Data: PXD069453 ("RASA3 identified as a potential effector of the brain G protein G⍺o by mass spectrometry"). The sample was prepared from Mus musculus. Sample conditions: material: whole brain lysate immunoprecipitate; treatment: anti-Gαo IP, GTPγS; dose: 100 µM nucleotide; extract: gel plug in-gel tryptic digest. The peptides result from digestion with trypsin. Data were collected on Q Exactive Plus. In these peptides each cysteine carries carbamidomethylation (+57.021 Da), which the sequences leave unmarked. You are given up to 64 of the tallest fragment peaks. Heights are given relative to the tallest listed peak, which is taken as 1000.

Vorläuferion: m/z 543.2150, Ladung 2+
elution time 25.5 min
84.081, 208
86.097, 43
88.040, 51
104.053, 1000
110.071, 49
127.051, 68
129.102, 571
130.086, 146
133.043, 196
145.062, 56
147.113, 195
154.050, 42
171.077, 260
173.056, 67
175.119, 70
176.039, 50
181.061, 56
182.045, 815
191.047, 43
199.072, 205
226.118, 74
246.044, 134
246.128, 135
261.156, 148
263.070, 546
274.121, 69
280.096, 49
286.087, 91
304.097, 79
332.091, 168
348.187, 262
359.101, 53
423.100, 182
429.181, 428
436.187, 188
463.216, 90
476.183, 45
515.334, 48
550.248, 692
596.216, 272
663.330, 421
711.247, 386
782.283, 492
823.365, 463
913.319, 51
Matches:
  DM(ox)CLSDSNK (99%)
Modified residues: oxidation on M2
Calculated mass: 1084.4165 Da
Backbone bonds with an ion: 7 of 8
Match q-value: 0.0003
Precursor neutral mass: 1084.415 Da
Order not fixed by the main ion series: D1-M2
Peak annotations: 104.053 [Imm-M], 550.248 [y5], 129.102 [y1-H2O], 263.070 [b2], 823.365 [y7], 663.330 [y6], 348.187 [y3], 84.081 [Imm-K-NH3], 199.072 [b2-CH4SO], 133.043 [Imm-C(cam)], 147.113 [y1], 423.100 [b3], 261.156 [y2], 130.086 [y1-NH3], 246.128 [CL-CO internal], 463.216 [y4], 274.121 [CL internal], 359.101 [b3-CH4SO], 88.040 [a1], 476.183 [CLSD internal], 86.097 [Imm-L/I]